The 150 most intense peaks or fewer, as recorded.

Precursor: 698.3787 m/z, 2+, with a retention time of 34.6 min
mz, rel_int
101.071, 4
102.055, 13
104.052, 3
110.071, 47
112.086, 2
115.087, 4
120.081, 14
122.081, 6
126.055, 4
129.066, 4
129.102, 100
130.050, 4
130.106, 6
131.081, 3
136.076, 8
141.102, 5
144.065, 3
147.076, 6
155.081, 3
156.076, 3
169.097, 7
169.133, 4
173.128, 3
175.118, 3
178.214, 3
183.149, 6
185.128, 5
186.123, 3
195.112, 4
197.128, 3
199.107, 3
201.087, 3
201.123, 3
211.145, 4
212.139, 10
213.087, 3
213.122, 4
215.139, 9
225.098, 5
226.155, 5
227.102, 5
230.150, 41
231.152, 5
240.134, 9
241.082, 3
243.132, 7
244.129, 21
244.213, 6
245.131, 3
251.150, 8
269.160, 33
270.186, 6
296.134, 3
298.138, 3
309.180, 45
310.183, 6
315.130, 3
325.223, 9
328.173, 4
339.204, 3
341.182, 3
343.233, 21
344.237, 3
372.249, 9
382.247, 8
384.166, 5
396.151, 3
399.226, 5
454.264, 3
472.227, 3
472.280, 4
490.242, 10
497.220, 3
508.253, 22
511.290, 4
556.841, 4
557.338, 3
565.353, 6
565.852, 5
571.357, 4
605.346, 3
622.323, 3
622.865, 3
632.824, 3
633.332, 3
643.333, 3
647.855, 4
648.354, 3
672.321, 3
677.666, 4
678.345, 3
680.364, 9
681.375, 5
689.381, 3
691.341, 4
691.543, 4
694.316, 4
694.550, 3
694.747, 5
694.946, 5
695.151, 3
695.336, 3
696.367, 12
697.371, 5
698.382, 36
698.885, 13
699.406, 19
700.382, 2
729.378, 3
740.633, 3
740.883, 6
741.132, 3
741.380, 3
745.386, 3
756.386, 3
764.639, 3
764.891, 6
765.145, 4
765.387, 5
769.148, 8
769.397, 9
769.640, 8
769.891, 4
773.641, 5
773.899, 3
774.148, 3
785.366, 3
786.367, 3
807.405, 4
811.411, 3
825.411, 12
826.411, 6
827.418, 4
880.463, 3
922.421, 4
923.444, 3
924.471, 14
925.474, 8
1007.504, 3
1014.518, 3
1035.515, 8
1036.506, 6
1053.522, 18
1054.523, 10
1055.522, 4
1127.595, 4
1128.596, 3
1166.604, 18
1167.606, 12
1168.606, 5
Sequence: TKIEVEGQELHL (0.99)
Modifications: none
Molecular formula: C61H102N16O21
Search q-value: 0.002
Protein match: 10 kDa heat shock protein, mitochondrial (LOC103505344, A0A1S4E6N7)
Location: 86-97
Precursor neutral mass: 1394.743 Da
Residues the ladder does not order: G7-Q8
Peak assignments: 101.071 [imm. Q], 102.055 [imm. E], 110.071 [imm. H], 212.139 [b2-H2O], 213.122 [b2-NH3], 230.150 [b2], 231.152 [b2 13C], 251.150 [y2-H2O], 269.160 [y2], 315.130 [int(EGQ)], 325.223 [b3-H2O], 343.233 [b3], 344.237 [b3 13C], 382.247 [y3], 454.264 [b4-H2O], 472.280 [b4], 508.253 [int(QELH)], 511.290 [y4], 622.323 [y5-NH3], 632.824 [b11^2], 633.332 [b11^2 13C], 647.855 [y11^2], 648.354 [y11^2 13C], 696.367 [y6], 697.371 [y6 13C], 698.382 [precursor^2], 698.885 [precursor^2 13C], 700.382 [b6], 807.405 [y7-H2O], 825.411 [y7], 826.411 [y7 13C], 827.418 [y7 13C2], 924.471 [y8], 925.474 [y8 13C], 1014.518 [b9], 1035.515 [y9-H2O], 1053.522 [y9], 1054.523 [y9 13C], 1055.522 [y9 13C2], 1127.595 [b10], 1128.596 [b10 13C], 1166.604 [y10], 1167.606 [y10 13C], 1168.606 [y10 13C2]

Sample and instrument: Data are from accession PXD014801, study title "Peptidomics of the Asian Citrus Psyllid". The sample originates from Diaphorina citri. The spectra come from peptides that were not subjected to protease digestion. Instrument for these spectra: Orbitrap Fusion Lumos.